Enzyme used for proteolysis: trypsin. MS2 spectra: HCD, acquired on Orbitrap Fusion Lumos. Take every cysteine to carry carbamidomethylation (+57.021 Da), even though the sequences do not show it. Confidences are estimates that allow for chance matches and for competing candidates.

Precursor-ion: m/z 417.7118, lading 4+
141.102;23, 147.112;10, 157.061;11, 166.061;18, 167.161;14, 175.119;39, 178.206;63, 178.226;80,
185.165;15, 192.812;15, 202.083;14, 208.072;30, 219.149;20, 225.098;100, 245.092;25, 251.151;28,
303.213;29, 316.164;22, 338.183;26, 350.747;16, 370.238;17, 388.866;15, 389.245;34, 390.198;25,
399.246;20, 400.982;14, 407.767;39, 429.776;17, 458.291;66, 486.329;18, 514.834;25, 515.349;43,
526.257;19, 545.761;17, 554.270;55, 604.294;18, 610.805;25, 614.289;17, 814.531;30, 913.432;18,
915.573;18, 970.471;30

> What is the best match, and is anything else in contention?
SNFVLHNK[GG]SHNEK - 99%

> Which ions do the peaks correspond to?
147.112 = y1; 390.198 = y3; 614.289 = y5; 970.471 = y7; 554.270 = y8(2+); 610.805 = y9(2+); 202.083 = b2; 545.761 = y8-NH3(2+)